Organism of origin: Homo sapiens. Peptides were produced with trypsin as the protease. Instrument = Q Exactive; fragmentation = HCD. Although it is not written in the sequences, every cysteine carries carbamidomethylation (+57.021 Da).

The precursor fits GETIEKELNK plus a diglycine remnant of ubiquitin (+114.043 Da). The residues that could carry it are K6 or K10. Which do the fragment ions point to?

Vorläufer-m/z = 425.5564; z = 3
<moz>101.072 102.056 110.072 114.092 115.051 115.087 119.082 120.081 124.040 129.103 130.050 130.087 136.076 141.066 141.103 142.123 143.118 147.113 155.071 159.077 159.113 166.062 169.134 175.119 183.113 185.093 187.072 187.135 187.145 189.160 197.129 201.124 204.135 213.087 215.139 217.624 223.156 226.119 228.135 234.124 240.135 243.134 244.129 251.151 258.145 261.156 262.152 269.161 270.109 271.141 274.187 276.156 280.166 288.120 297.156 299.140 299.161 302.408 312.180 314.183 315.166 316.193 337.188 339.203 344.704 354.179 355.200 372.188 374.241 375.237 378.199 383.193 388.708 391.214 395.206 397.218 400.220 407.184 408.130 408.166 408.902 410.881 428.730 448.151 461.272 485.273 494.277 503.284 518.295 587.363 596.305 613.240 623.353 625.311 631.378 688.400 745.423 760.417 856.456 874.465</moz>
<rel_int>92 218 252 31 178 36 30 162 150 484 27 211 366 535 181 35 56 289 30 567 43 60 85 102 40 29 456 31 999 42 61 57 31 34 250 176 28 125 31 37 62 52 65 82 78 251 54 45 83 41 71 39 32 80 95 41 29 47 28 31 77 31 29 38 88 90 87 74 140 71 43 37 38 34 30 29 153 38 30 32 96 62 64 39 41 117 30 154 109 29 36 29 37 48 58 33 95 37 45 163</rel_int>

Modification site K6, peptide GETIEK[GG]ELNK. The ion evidence from y1 at 147.113, y3 at 374.241 and y4 at 503.284 matches a modified K6 and not a modification on K10.

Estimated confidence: 90%
Interpreted peaks:
102.06	Imm-E
129.10	y1-H2O
130.09	y1-NH3
147.11	y1
159.08	a2
187.07	b2
244.13	y2-NH3
261.16	y2
270.11	b3-H2O
288.12	b3
374.24	y3
383.19	b4-H2O
428.73	y6-H2O^2
485.27	y4-H2O
494.28	y7^2
503.28	y4
745.42	y5
856.46	y6-H2O
874.47	y6